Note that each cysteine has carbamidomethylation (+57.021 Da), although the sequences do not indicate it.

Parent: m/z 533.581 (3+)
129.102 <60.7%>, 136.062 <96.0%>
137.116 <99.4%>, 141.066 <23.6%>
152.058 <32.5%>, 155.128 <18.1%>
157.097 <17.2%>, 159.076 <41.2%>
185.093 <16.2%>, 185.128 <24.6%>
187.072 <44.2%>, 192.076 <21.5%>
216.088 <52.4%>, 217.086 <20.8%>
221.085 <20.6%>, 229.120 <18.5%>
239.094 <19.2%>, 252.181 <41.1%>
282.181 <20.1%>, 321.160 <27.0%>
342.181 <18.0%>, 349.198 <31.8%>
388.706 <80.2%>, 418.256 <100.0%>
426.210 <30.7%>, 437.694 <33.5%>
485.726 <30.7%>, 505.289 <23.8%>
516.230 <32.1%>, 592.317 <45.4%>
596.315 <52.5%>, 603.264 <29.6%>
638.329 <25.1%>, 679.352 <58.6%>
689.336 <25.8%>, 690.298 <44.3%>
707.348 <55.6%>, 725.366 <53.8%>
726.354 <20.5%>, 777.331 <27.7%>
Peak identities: 137.116 (y1-H2O), 155.128 (y1), 157.097 (internal-SP-CO), 159.076 (a2), 185.093 (internal-SP), 187.072 (b2), 252.181 (y2), 388.706 (y8-H3PO4++), 418.256 (b4-H2O), 426.210 (internal-K(+8)DSS), 437.694 (y8++), 505.289 (y5-H3PO4), 516.230 (y4), 592.317 (y6-H3PO4), 603.264 (y5), 638.329 (b6), 679.352 (y7-H3PO4), 690.298 (y6), 707.348 (b7-H2O), 725.366 (b7), 777.331 (y7)
Call: GEIK(+8)DSSPSSSPS(ph)PK(+8)
Est. probability: 0.98
Modified residues: a heavy SILAC label on K4, phosphorylation on S13 and a heavy SILAC label on K15
Chemical formula: C50[13C]12H104N13[15N]4O29P
Intensity explained: 60%
Taxon: Homo sapiens
Measured neutral mass: 1597.721 Da
Order not fixed by the main ion series: G1-E2, I3-S6, P12-S13

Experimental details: Source species: Homo sapiens. Which instrument? Orbitrap Fusion.